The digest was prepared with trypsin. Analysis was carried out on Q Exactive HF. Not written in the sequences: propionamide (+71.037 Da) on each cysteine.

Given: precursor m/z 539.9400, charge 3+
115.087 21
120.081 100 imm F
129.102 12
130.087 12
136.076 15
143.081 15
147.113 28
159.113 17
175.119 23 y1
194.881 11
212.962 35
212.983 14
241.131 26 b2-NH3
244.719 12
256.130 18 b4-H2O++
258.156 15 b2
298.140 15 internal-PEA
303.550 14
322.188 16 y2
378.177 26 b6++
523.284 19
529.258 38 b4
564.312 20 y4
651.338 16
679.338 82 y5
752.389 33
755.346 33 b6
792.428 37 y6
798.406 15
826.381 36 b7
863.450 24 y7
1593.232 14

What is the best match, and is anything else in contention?
1. TRPCPEAIDEIFR 0.99

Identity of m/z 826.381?
m/z 826.381 is assigned as b7, that is, the first 7 residues (TRPCPEA), charge 1+.

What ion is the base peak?
Ion imm F is the peak at m/z 120.081: the immonium ion of phenylalanine.

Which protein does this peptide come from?
CD9 antigen (CD9, P30932), residues 176 to 188.